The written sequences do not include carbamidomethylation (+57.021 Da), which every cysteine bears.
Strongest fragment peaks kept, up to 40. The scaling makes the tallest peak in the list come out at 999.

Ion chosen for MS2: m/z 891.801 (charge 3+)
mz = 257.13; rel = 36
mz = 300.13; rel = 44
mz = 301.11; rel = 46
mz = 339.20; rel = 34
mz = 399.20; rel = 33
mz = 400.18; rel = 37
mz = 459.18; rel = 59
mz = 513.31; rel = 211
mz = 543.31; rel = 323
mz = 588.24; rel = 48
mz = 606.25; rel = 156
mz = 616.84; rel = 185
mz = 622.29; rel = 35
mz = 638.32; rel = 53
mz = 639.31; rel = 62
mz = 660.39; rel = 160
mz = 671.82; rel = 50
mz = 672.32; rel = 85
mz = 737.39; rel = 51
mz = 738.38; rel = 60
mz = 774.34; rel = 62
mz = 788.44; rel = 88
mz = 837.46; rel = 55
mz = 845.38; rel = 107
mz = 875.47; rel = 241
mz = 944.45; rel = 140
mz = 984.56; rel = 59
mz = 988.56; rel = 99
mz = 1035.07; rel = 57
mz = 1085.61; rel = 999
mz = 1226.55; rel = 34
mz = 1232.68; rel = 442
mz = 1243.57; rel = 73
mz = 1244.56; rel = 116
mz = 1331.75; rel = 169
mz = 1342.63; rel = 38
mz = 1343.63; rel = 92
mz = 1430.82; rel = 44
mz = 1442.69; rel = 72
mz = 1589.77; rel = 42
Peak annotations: y4 at 513.31, y5 at 660.39, y6 at 788.44, y7 at 875.47, y8 at 988.56, y9 at 1085.61, y9 2+ at 543.31, y10 at 1232.68, y10 2+ at 616.84, y11 at 1331.75, y12 at 1430.82, b3 at 257.13, b5 at 459.18, b6 at 606.25, b8 at 774.34, b9 at 845.38, b10 at 944.45, b13 at 1243.57, b14 at 1342.63, b6-H2O at 588.24, b13-NH3 at 1226.55, internal NGQ at 300.13, internal PQL at 339.20, internal VNGQ at 399.20
Peptide matches:
#1 AGQSDFPAAVNGQVVFPLSQFPQLR (very high)
Mods: none; Molecular formula: C122H185N33O35; Backbone bonds with an ion: 15 of 24; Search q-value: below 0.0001; Taxon: Myxococcus xanthus; Residues whose order the peaks leave open: A1-Q3, S4-D5, P7-A8, N11-Q13, P22-R25

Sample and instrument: The material is from Myxococcus xanthus. Proteins were digested with trypsin. The measurements used Orbitrap Exploris 480 as the mass spectrometer and HCD for fragmentation.